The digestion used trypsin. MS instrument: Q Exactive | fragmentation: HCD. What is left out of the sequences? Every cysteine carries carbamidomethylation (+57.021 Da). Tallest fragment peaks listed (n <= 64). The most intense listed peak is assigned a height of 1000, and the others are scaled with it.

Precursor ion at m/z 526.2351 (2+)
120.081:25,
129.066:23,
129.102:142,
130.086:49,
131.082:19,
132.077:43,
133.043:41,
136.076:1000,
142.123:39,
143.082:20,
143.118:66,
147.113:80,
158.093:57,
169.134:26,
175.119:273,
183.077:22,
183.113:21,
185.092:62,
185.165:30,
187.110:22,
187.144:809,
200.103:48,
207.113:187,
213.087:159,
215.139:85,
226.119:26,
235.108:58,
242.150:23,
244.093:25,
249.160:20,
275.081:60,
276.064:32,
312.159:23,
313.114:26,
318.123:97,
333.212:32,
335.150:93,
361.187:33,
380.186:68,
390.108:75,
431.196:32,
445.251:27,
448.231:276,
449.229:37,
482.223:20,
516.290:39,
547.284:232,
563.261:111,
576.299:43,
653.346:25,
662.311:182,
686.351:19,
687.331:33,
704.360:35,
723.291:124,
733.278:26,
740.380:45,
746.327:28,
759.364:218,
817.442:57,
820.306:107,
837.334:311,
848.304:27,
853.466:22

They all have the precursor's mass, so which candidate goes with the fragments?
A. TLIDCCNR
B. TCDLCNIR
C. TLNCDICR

The answer is TLNCDICR, option C. Series b and y, matched ions: 3 for A, 1 for B and 7 for C.

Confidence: firm
Annotated peaks: immonium C(cam) (133.04); y1-NH3+ (158.09); y1+ (175.12); a2+ (187.14); b2+ (215.14); b3-NH3+ (312.16); y2-NH3+ (318.12); y2+ (335.15); int(NCD) (390.11); y3+ (448.23); y4+ (563.26); y5+ (723.29); y6-NH3+ (820.31); y6+ (837.33)